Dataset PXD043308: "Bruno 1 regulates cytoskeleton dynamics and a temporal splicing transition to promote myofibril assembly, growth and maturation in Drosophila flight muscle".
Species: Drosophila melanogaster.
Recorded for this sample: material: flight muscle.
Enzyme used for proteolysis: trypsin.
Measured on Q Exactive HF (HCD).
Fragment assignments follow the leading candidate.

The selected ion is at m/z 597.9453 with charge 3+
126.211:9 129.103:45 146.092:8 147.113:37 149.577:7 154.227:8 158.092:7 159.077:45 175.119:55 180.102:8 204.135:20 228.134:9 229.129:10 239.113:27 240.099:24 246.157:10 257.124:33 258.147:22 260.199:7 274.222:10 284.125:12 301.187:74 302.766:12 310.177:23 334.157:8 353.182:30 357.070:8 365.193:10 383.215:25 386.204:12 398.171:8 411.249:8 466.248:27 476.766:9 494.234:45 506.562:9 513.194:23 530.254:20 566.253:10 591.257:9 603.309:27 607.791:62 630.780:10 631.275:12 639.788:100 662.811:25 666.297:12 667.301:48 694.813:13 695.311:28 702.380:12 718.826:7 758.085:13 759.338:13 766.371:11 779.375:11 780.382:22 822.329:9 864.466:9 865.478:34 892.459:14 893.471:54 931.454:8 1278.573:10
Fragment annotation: 175.119: y1 +R; 246.157: y2 +A; 383.215: y3 +H; 530.254: y4 +M[+15.9949]; 667.301: y5 +H; 334.157: y5++; 766.371: y6 +V; 591.257: y10++; 1278.573: y11 +P; 639.788: y11++; 159.077: b2 +TG; 258.147: b3 +V; 386.204: b4 +Q; 158.092: y1-NH3; 229.129: y2-NH3; 603.309: y5-CH4SO; 702.380: y6-CH4SO; 931.454: y8-CH4SO; 607.791: y11-CH4SO++; 630.780: y11-H2O++; 631.275: y11-NH3++; 694.813: y12-H2O++; 695.311: y12-NH3++; 759.338: y13-NH3++; 779.375: b8-H2O; 284.125: internal PGE; 398.171: internal PGEN; 513.194: internal PGEND
Candidate peptides:
* TGVQQPGENDVHM[+15.9949]HAR (secure)
Chemical formula: C72H114N26O26S
Theoretical neutral mass: 1790.8118 Da
Precursor mass error: +1.2 ppm
Measured neutral mass: 1790.814 Da
Residues whose order the peaks leave open: T1-G2, G7-D10